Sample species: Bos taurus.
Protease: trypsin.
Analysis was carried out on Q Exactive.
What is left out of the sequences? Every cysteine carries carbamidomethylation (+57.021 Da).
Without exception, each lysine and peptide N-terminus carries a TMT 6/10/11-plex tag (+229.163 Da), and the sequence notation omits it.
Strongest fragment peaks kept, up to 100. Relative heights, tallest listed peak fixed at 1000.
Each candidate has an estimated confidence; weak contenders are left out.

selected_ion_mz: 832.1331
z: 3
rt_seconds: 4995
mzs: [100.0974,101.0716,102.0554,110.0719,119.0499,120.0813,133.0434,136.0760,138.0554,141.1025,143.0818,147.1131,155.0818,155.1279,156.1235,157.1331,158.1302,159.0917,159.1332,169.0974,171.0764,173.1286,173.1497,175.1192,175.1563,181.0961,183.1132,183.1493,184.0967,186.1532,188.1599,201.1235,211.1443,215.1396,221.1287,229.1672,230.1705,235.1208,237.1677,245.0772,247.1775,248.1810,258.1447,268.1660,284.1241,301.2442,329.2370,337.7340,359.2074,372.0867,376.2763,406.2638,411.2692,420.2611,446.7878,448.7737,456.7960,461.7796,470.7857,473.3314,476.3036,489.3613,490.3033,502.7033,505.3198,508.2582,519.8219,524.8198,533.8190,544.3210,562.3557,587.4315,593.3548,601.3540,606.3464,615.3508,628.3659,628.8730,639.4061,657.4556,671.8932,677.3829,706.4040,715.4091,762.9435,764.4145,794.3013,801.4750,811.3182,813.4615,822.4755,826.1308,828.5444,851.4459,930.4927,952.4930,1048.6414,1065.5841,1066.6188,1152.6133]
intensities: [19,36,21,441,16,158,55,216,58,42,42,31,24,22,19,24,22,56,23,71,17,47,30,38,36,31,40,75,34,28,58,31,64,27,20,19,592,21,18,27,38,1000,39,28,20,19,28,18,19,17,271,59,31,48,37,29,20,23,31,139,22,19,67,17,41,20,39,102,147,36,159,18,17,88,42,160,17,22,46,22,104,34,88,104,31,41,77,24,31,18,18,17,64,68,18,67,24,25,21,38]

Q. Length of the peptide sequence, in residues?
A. Its length is 16 residues.

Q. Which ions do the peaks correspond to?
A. 136.0760 imm Y, 159.0917 imm W, 230.1705 whole tag, 376.2763 y1, 411.2692 b3^2, 446.7878 b4^2, 490.3033 b5^2, 533.8190 b6^2, 562.3557 y2, 587.4315 b1, 606.3464 b7-H2O^2, 615.3508 b7^2, 671.8932 b8^2, 677.3829 y3, 706.4040 b9-H2O^2, 715.4091 b9^2, 762.9435 b10-H2O^2, 764.4145 y4, 822.4755 b11^2, 826.1308 precursor-H2O^3, 851.4459 y5, 952.4930 y6, 1065.5841 y7, 1152.6133 y8

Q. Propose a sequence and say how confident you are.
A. KYAASSYLSLTSSDWK [0.99]

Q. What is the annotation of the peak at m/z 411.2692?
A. The peak at m/z 411.2692 is assigned to b3^2, which represents the first 3 residues (KYA), charge 2+.

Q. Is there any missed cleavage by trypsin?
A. It contains 1, located after K1.